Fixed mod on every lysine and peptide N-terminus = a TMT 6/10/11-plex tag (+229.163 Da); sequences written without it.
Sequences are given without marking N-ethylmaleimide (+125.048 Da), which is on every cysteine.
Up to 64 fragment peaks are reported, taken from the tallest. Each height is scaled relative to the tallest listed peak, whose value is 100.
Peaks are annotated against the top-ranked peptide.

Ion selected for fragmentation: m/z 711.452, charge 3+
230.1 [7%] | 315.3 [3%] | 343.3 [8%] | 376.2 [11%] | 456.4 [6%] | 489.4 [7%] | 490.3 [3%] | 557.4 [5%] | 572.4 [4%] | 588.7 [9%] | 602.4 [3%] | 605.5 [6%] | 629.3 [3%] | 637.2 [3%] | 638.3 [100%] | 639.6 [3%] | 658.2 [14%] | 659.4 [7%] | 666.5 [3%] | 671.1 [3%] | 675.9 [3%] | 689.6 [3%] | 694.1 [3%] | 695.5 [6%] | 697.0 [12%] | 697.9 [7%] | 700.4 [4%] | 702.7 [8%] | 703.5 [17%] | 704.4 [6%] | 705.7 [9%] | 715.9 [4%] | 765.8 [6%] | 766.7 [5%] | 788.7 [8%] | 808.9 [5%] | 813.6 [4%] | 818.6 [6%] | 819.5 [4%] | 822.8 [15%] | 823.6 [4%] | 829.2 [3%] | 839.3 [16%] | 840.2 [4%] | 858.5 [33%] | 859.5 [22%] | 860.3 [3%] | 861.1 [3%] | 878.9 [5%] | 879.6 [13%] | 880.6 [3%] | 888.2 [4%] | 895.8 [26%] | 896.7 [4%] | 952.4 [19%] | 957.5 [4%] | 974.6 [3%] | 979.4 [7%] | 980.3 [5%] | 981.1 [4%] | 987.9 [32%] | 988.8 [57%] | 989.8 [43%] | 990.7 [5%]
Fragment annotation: 376.2 y1 +K, 489.4 y2 +I, 602.4 y3 +L, 703.5 y4 +T, 818.6 y5 +D, 588.7 y6(2+) +K, 638.3 y7(2+) +V, 695.5 y8(2+) +D, 788.7 y9(2+) +W, 839.3 y10(2+) +T, 895.8 y11(2+) +L, 343.3 b1 +L, 456.4 b2 +L, 557.4 b3 +T, 858.5 b5 +WD, 957.5 b6 +V, 658.2 b7(2+) +K, 822.8 b10(2+) +DTL, 315.3 a1, 705.7 precursor-H2O(3+), 490.3 y2 iso1, 704.4 y4 iso1, 859.5 b5 iso1
Call: LLTWDVKDTLIK
Probability: 0.99
Lower-ranked matches: none in contention
Formula: C92[13C]12H173N18[15N]3O25; Explained intensity: 51%; Bond coverage: 11 of 11; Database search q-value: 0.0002; Taxon: Mus musculus; Order not shown by the fragments: none

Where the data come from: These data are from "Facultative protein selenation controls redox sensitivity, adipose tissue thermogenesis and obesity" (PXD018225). Sample source (organism): Mus musculus. The digestion used trypsin. Instrument: LTQ Orbitrap Velos (fragmentation by CID). MS2 resolution: low (0.5 m/z tolerance).